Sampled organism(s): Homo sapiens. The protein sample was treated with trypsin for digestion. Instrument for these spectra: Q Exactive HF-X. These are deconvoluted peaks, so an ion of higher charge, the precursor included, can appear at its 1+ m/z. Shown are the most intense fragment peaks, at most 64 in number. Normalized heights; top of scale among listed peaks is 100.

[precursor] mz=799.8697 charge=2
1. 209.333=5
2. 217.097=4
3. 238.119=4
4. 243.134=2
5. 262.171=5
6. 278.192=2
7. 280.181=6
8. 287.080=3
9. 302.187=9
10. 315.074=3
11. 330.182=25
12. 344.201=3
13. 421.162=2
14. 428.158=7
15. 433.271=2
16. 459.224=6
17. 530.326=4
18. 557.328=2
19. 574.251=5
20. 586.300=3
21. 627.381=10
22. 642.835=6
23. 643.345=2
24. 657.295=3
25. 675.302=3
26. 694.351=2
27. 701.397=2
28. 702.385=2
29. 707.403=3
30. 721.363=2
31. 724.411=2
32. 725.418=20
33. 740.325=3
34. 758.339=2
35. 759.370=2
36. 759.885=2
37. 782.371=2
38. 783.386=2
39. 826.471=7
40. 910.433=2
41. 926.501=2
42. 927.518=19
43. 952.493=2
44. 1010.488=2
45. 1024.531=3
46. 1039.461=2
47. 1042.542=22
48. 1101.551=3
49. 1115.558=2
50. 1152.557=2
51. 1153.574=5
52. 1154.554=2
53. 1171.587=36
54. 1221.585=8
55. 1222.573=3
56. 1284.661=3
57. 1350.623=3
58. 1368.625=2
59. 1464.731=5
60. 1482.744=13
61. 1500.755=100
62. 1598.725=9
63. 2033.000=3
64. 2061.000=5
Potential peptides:
1. S[Phospho]FLEDTTPAR[Label:13C(6)]DEK[Label:2H(4)] (99%)
Formula: C58[13C]6H98[2H]4N17O28P
Precursor mass error: -1.4 ppm
Intensity explained: 51%
From protein: Rab-like protein 6 (RABL6, Q3YEC7)
Position in protein: 402-414
Observed mass: 1597.725 Da
Peaks accounted for: 217.10 is b2-H3PO4, 243.13 is int(LE), 262.17 is y2-H2O, 280.18 is y2, 287.08 is a2, 315.07 is b2, 330.18 is b3-H3PO4, 428.16 is b3, 459.22 is b4-H3PO4, 557.33 is y4, 574.25 is b5-H3PO4, 586.30 is y10^2, 642.84 is y11^2, 675.30 is b6-H3PO4, 707.40 is y6-H2O, 725.42 is y6, 826.47 is y7, 927.52 is y8, 1024.53 is y9-H2O, 1042.54 is y9, 1153.57 is y10-H2O, 1154.55 is y10-NH3, 1171.59 is y10, 1221.59 is b11-H3PO4, 1284.66 is y11, 1350.62 is b12-H3PO4, 1598.73 is precursor